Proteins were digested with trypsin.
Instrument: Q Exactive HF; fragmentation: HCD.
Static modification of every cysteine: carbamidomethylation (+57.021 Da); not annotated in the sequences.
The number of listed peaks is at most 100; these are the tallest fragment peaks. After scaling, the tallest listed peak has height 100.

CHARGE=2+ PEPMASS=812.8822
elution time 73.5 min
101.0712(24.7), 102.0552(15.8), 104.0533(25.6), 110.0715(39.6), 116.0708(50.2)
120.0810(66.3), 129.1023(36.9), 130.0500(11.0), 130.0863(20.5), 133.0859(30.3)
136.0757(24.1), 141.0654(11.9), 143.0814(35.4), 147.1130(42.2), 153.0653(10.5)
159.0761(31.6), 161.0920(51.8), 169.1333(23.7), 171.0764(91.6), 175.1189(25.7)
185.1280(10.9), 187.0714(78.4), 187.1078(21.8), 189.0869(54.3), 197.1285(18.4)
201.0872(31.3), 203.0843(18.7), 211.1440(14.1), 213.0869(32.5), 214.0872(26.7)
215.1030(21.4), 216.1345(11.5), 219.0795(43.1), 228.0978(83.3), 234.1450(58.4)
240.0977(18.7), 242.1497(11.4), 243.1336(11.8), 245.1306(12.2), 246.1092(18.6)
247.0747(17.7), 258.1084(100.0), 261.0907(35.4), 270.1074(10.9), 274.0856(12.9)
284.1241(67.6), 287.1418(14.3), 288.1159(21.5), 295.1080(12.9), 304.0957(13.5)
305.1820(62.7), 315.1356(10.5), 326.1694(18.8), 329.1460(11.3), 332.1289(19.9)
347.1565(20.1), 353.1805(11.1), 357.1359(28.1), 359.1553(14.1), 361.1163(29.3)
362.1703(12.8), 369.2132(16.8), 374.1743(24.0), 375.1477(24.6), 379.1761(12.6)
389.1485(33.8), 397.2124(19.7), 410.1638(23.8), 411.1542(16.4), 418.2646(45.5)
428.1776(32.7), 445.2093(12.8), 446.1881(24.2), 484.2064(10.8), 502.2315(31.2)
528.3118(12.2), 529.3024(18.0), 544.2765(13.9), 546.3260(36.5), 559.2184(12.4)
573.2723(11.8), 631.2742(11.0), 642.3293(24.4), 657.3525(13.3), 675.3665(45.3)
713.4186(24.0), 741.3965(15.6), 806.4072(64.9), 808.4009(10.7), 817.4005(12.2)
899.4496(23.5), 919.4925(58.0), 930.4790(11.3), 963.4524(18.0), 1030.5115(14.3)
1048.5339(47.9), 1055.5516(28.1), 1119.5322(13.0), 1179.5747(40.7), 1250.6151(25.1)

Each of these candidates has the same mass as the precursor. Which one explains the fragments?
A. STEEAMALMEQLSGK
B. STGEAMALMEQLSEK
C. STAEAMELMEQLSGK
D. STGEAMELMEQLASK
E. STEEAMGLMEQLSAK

D, which is STGEAMELMEQLASK. Matched b and y fragment ions: 2 for A, 8 for B, 2 for C, 15 for D and 8 for E.

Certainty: high, 99%
Fragment matches:
mz,ion
101.0712,immonium Q
102.0552,immonium E
104.0533,immonium M
129.1023,y1-H2O
130.0863,y1-NH3
147.1130,y1
161.0920,a2
171.0764,b2-H2O
189.0869,b2
216.1345,y2-H2O
228.0978,b3-H2O
234.1450,y2
240.0977,internal GEA-H2O
246.1092,b3
258.1084,internal GEA
305.1820,y3
332.1289,internal EAM
347.1565,a4
359.1553,internal TGEA
374.1743,internal MEL
375.1477,b4
389.1485,internal MEQ
418.2646,y4
428.1776,b5-H2O
445.2093,internal AMEL
446.1881,b5
502.2315,internal LMEQ
528.3118,y5-H2O
529.3024,y5-NH3
546.3260,y5
559.2184,b6-H2O
657.3525,y6-H2O
675.3665,y6
806.4072,y7
919.4925,y8
1048.5339,y9
1179.5747,y10
1250.6151,y11